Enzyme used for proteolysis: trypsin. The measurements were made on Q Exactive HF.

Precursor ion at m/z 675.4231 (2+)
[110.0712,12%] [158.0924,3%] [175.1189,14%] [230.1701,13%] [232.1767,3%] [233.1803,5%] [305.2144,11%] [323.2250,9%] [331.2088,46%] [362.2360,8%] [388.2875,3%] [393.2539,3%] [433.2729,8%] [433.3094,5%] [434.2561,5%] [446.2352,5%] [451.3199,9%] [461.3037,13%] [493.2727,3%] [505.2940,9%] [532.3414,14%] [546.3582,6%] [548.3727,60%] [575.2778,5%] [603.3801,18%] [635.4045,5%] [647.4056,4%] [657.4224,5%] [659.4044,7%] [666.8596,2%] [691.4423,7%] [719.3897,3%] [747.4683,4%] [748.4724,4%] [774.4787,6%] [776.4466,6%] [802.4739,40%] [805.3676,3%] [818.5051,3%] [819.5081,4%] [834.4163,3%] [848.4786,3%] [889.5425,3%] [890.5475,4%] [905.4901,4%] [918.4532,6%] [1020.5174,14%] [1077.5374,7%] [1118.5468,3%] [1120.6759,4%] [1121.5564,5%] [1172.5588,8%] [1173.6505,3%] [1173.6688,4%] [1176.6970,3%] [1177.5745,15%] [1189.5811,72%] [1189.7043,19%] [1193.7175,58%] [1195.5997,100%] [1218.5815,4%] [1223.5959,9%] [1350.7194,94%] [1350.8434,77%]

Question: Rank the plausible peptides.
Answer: [+304.2071]-GVAAAQPK[+304.2071] - 99%

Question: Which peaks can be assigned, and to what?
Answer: 305.2144 cleaved tag; 362.2360 b1; 433.3094 a2; 451.3199 y1; 461.3037 b2; 532.3414 b3; 548.3727 y2; 603.3801 b4; 659.4044 y3-NH3; 747.4683 y4; 774.4787 a6; 802.4739 b6; 818.5051 y5; 889.5425 y6